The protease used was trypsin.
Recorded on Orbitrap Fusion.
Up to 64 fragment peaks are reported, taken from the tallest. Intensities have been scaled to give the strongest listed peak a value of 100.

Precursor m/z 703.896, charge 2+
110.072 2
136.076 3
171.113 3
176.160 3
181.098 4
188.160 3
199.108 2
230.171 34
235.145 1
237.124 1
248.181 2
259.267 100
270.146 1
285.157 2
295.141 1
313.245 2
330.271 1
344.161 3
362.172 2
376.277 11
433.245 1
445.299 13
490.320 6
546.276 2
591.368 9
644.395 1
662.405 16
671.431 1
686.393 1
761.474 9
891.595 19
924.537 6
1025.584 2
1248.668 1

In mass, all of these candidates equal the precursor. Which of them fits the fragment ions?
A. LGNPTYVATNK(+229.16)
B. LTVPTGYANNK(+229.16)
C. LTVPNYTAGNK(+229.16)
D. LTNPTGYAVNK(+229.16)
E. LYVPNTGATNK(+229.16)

A
Ion types: b and y; matched: 9 for A, 2 for B, 2 for C, 2 for D and 4 for E.

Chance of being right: 0.99
Assignments: 136.076 -> imm(Y) | 171.113 -> b2 | 230.171 -> whole tag | 285.157 -> b3 | 344.161 -> int(PTY-H2O) | 362.172 -> int(PTY) | 376.277 -> y1 | 490.320 -> y2 | 591.368 -> y3 | 644.395 -> y4-H2O | 662.405 -> y4 | 761.474 -> y5 | 924.537 -> y6 | 1025.584 -> y7